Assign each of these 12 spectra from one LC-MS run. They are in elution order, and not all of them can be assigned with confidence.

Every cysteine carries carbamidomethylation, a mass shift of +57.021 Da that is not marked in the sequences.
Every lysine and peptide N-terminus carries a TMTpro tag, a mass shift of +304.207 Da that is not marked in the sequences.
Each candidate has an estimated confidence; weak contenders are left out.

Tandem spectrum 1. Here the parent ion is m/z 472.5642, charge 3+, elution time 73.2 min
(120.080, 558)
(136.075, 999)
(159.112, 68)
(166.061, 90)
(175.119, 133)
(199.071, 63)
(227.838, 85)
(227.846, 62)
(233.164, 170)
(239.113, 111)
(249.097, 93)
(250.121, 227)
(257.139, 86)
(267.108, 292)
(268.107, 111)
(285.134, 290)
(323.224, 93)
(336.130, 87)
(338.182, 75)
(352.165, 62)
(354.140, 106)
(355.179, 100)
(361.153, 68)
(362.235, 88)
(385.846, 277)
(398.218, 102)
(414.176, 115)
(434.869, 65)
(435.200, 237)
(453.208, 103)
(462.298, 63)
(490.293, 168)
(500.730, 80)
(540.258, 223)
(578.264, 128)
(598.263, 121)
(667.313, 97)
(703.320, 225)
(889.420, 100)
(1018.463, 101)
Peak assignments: Y immonium 136.075; y3-NH3 435.200; b2 490.293; y1 175.119; y6(2+) 414.176; y5 667.313; b1 362.235; y2 338.182; a2 462.298
Top candidate: GQPCSQNYR via the M+2 peak [possible]; GQPCSQN(+0.98)YR via the M+1 peak [unlikely]; GQPCSQ(+0.98)NYR via the M+1 peak [unlikely]
Deamidation and a 13C precursor both add about 1 Da.

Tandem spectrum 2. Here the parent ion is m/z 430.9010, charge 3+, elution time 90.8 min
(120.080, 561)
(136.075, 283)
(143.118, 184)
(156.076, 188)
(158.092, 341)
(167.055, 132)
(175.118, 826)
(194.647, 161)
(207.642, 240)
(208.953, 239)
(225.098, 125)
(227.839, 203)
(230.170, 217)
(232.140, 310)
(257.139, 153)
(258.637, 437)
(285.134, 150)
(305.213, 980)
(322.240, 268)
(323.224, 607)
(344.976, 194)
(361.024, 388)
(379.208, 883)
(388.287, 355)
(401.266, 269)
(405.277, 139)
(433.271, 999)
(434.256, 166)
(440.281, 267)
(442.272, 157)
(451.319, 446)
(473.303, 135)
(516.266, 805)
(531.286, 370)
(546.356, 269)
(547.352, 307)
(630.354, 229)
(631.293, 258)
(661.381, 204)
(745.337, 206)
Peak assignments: b1 433.271; cleaved tag 305.213; y3 379.208; y1 175.118; y4 516.266; F immonium 120.080; y4(2+) 258.637; y1-NH3 158.092; y2 232.140; b2 546.356; y5 631.293; y6 745.337; internal HF-CO 257.139; internal HF 285.134; a1 405.277
Top candidate: QLNN(+0.98)HFGR [likely]; QLN(+0.98)NHFGR [unlikely]
Positional isomers that this scan does not fully resolve.

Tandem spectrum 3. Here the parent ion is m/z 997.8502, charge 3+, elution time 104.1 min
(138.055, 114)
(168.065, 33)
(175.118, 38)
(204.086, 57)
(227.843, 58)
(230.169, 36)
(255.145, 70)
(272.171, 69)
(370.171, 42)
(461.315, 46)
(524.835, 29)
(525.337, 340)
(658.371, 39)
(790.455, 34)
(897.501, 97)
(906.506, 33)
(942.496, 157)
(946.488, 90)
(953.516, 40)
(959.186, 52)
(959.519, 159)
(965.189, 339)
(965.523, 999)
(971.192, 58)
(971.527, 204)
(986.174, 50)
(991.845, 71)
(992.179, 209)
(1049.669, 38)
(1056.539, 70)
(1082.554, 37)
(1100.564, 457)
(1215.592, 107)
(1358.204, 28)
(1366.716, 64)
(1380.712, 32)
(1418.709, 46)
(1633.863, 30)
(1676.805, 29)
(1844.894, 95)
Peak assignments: parent-H3PO4(3+) M+1 965.523; y11 1100.564; b4-H3PO4(2+) 525.337; parent-H3PO4(3+) 965.189; parent-NH3(3+) 992.179; y9 942.496; y12 1215.592; b12-H3PO4(2+) 897.501; y19 1844.894; b12(2+) 946.488; parent-H2O(3+) 991.845; y2-NH3 255.145; y2 272.171; b1 461.315; internal PGSQ 370.171; b6(2+) 658.371; y1 175.118; b4-H3PO4 1049.669; y11-H2O 1082.554; b10-H3PO4(2+) 790.455; y17 1676.805
Top candidate: RSKS(+79.97)PASTSSVN(+0.98)GTPGSQLSTPR [probable]
Order not shown by the fragments: S2-S4, P5-A6, S7-V11, G13-T14, P15-T21

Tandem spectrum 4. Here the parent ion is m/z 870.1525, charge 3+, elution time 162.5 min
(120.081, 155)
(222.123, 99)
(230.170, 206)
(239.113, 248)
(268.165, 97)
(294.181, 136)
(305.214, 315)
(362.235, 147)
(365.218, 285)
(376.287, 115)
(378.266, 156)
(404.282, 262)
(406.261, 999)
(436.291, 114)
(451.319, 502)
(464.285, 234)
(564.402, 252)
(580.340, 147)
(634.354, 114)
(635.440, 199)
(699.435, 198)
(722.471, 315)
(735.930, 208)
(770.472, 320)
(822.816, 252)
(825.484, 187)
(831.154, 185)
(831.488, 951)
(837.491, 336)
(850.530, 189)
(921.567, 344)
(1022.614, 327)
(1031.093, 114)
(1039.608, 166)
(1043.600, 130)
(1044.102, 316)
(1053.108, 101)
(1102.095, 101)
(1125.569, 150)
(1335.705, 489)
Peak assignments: b1 406.261; y1 451.319; y6 921.567; y7 1022.614; b5 770.472; y4 722.471; cleaved tag 305.214; internal PPVA 365.218; y2 564.402; internal TH 239.113; internal PPVAV 464.285; y11(2+) 735.930; y3 635.440; b4 699.435; y5 850.530; b8-H3PO4 1039.608; a1 378.266; y8(2+) 580.340; internal PPV 294.181; internal PVA 268.165
Top candidate: TPPVAVTS(+79.97)PITHTAQSALK via the M+1 peak [likely]; TPPVAVT(+79.97)SPITHTAQSALK via the M+1 peak [unlikely]
Positional isomers that this scan does not fully resolve.

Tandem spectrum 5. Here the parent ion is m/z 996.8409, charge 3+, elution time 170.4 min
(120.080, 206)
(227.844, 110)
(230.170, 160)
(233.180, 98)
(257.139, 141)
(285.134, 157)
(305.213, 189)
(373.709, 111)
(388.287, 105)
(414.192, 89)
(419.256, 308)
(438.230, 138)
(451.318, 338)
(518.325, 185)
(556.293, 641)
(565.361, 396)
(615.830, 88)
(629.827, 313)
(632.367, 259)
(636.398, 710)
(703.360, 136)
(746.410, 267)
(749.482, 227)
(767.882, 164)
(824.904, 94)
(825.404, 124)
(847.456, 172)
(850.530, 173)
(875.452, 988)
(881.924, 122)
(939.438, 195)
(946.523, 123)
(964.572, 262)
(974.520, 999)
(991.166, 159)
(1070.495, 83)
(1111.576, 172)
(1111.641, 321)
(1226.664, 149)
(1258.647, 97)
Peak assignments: b6 974.520; b5 875.452; y3 636.398; b7(2+) 556.293; y2 565.361; y1 451.318; y7 1111.641; b8(2+) 629.827; b1 419.256; b4 746.410; y6 964.572; b3 632.367; y4 749.482; F immonium 120.080; b13(2+) 939.438; cleaved tag 305.213; b2 518.325; y5 850.530; a5 847.456; b7 1111.576; b10(2+) 767.882; parent-NH3(3+) 991.166; internal HF 285.134; y8 1226.664; internal HF-CO 257.139; b9(2+) 703.360; b11(2+) M+1 825.404; a6 946.523; b12(2+) 881.924; b8 1258.647; b11(2+) 824.904
Top candidate: NVNNEVHFFENNN(+0.98)FNTIANK [confident]
Order not shown by the fragments: none

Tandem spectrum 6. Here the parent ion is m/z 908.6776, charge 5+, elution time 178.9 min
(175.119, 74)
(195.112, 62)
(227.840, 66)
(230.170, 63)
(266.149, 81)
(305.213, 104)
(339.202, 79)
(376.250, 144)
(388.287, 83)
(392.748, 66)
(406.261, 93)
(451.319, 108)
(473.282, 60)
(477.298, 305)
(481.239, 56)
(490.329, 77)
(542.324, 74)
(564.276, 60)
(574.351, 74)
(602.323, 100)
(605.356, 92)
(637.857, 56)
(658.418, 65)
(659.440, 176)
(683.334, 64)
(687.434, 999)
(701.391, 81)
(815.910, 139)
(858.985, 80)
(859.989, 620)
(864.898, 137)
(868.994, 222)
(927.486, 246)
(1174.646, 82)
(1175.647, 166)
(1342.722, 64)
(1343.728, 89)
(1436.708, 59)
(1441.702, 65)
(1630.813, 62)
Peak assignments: b4 687.434; b2 477.298; y8 927.486; a4 659.440; y15-H3PO4(2+) 815.910; y15(2+) 864.898; cleaved tag 305.213; y5 602.323; b1 406.261; internal PPA 266.149; y6 701.391; internal PLQ 339.202; internal GK 490.329; y1 175.119; b3 574.351; internal GKPA 658.418; internal PP 195.112; y15-H3PO4 1630.813; y4 473.282; y13-H3PO4 1436.708; internal PPASQ 481.239
Top candidate: TAPLPPASQTTPLQM(+15.99)ALNGKPAPPPQSQS(+79.97)PEVEQLGR via the M+1 peak [possible]; TAPLPPASQTTPLQM(+15.99)ALN(+0.98)GKPAPPPQSQS(+79.97)PEVEQLGR [unlikely]; TAPLPPASQTTPLQM(+15.99)ALNGKPAPPPQS(+79.97)QSPEVEQLGR via the M+1 peak [unlikely]

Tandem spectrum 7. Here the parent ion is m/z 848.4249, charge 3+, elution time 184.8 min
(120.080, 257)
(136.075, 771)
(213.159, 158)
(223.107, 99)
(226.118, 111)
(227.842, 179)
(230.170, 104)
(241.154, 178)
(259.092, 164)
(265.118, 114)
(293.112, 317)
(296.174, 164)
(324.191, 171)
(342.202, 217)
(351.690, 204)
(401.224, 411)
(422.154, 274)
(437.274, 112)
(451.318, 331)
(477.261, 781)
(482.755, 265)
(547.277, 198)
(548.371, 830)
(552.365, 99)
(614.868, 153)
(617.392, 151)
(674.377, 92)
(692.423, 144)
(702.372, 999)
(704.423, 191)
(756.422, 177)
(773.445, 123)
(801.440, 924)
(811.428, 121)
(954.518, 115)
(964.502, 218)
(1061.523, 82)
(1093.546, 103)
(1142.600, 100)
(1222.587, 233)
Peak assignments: no assignments
Top candidate: not identified

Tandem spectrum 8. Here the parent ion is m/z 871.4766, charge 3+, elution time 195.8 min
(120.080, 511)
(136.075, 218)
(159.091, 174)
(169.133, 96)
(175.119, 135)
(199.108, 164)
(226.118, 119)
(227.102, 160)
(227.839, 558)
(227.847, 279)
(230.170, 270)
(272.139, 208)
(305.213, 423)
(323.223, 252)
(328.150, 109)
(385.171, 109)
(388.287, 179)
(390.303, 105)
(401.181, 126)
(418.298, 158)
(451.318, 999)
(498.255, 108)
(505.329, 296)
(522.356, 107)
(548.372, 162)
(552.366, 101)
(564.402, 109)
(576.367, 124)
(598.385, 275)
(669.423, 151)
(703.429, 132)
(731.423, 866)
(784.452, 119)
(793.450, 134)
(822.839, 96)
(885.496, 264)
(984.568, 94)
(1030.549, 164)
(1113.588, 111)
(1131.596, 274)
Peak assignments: y1 451.318; b4 731.423; F immonium 120.080; cleaved tag 305.213; b2 505.329; y2 598.385; b7 1131.596; y5 885.496; W immonium 159.091; internal TP 199.108; b6 1030.549; internal PE 227.102; b1 418.298; y3 669.423; a4 703.429; internal PW(+15.99)T 401.181; y4 784.452; b7-H2O 1113.588; internal TPE 328.150; internal PETG 385.171; internal PETGL 498.255; a1 390.303; y6 984.568
Top candidate: LSPEPW(+15.99)TPETGLVTDAFK [likely]; LSPEP(+15.99)WTPETGLVTDAFK [unlikely]
Positional isomers that this scan does not fully resolve.

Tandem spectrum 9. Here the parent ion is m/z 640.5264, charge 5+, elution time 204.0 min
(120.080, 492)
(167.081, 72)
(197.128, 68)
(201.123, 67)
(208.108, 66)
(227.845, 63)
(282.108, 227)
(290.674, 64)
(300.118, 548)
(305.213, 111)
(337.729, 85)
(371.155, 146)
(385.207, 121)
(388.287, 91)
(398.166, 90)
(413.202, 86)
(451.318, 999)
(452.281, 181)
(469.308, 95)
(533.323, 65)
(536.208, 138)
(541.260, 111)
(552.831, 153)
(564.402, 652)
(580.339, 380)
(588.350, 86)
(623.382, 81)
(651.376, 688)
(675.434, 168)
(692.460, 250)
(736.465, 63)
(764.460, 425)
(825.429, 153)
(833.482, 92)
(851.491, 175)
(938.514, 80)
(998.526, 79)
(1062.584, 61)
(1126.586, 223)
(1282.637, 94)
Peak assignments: y1 451.318; b3 651.376; y2 564.402; internal PSD 300.118; F immonium 120.080; b4 764.460; b2 580.339; y3 692.460; internal PSD-H2O 282.108; b7 1126.586; b1 452.281; b5 851.491; y3-NH3 675.434; y7(2+) 552.831; internal APSD 371.155; cleaved tag 305.213; internal PSDIQ 541.260; b9-H3PO4 1282.637; b5-H2O 833.482; internal PN(+0.98)GQ 398.166; internal PSDI 413.202; y8(2+) 588.350; a3 623.382; b6 998.526; internal LS 201.123; a4 736.465; b7-CH4SO 1062.584
Top candidate: FQALSM(+15.99)QSS(+79.97)PN(+0.98)GQFVAPSDIQLK [probable]
Order not shown by the fragments: S8-V15, P17-I20

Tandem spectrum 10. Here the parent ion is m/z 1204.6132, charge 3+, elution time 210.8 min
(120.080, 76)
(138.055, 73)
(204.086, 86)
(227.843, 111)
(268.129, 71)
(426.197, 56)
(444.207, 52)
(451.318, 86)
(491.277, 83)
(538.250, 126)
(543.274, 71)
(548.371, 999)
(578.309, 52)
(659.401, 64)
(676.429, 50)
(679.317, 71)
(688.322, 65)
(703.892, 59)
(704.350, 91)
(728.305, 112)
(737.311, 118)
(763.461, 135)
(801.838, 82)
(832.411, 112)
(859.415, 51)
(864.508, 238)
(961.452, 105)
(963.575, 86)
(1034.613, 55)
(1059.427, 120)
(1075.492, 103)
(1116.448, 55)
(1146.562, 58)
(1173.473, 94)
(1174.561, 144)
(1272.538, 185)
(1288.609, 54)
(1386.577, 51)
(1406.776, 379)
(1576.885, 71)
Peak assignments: y2 548.371; y11 1406.776; y5 864.508; b10 1272.538; b10-H3PO4 1174.561; y4 763.461; b7 1059.427; b6-H3PO4 832.411; b7-H3PO4 961.452; b9-H3PO4 1075.492; b9 1173.473; b5-H3PO4 704.350; y6 963.575; y1 451.318; b2 491.277; F immonium 120.080; internal PSTSAV 543.274; y13 1576.885; y3-NH3 659.401; y11(2+) 703.892; b8 1116.448; y7 1034.613; b11-H3PO4 1288.609; internal PSTSA 444.207; b3 578.309; b11 1386.577; y3 676.429
Top candidate: GESGS(+79.97)QEGGVNSFSTLIGLPSTSAVTSQPK via the M+1 peak [probable]
Order not shown by the fragments: G1-E2, G4-E7, S12-I17, G18-L19, P20-S23

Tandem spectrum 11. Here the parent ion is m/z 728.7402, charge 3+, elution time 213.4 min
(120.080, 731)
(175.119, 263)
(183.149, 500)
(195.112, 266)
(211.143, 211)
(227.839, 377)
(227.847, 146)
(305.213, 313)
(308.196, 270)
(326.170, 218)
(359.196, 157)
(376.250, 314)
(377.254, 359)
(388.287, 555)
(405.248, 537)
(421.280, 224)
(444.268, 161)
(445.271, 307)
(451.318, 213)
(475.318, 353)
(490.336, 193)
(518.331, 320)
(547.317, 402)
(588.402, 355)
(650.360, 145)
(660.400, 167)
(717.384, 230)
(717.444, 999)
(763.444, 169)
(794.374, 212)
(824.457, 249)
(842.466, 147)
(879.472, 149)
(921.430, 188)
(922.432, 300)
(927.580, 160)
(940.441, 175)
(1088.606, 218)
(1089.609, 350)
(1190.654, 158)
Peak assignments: b4 717.444; y5 547.317; b3 588.402; b2 475.318; b1 376.250; cleaved tag 305.213; y1 175.119; y6 660.400; b6 927.580
Top candidate: AVLEPIQSTS(+79.97)LIGTLTR via the M+1 peak [possible]; AVLEPIQS(+79.97)TSLIGTLTR via the M+1 peak [unlikely]; AVLEPIQST(+79.97)SLIGTLTR via the M+1 peak [unlikely]
Positional isomers that this scan does not fully resolve.

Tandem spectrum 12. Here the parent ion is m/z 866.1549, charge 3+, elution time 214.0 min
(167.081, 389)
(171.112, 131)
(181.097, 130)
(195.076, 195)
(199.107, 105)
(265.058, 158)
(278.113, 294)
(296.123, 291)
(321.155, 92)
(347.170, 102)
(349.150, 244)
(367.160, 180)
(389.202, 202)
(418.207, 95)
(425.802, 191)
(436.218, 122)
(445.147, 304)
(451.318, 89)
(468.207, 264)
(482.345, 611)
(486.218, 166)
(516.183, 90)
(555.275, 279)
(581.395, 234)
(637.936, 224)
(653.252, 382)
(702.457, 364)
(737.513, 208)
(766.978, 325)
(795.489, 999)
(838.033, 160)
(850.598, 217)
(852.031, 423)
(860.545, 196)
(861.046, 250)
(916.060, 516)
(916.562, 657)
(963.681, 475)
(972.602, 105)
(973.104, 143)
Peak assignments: b9(2+) 795.489; b11(2+) M+1 916.562; b3(2+) 482.345; b11(2+) 916.060; b3 963.681; b10(2+) 852.031; y6 653.252; b7(2+) 702.457; b8(2+) 766.978; y6-H3PO4 555.275; b5(2+) 581.395; b6(2+) 637.936; b2 850.598; b1 737.513; y4 389.202; b2(2+) 425.802; internal PS(+79.97) 265.058; b12(2+) M+1 973.104; internal GL 171.112; internal PT-H2O 181.097; b12(2+) 972.602; internal PT 199.107
Top candidate: KIIPTLEEGLQLPS(+79.97)PTAT [confident]
Peptide ends: one end was not made by the enzyme
Order not shown by the fragments: P4-T5, P13-S14, P15-T18

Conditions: The sample originates from Homo sapiens. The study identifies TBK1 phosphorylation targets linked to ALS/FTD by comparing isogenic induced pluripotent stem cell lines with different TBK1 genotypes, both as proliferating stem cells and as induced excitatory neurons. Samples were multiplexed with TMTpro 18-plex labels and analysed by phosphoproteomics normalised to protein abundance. The sample: method: TMTpro 18-plex, Orbitrap HCD MS2. Protease: trypsin. Precursor fragmentation: HCD.